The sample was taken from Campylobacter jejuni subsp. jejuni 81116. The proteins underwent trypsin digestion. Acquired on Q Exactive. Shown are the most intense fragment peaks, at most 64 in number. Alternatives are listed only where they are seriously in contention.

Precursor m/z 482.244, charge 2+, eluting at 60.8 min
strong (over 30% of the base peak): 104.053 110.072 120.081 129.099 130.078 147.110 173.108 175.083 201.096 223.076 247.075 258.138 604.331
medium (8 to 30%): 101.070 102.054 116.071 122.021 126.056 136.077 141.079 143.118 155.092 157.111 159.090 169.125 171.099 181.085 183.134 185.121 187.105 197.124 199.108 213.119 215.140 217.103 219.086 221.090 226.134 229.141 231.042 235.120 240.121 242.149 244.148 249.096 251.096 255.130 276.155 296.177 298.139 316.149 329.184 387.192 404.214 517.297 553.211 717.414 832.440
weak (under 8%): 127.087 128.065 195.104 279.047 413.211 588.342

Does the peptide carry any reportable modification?
Negative.

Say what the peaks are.
m/z 101.070: imm. Q
m/z 102.054: imm. E
m/z 104.053: imm. M
m/z 147.110: y(1)
m/z 247.075: b(2)
m/z 276.155: y(2)
m/z 298.139: int(DLS-H2O)
m/z 316.149: int(DLS)
m/z 329.184: int(SLQ)
m/z 387.192: y(3)-NH3
m/z 404.214: y(3)
m/z 517.297: y(4)
m/z 604.331: y(5)
m/z 717.414: y(6)
m/z 832.440: y(7)

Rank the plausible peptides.
* MDLSLQEK | 0.99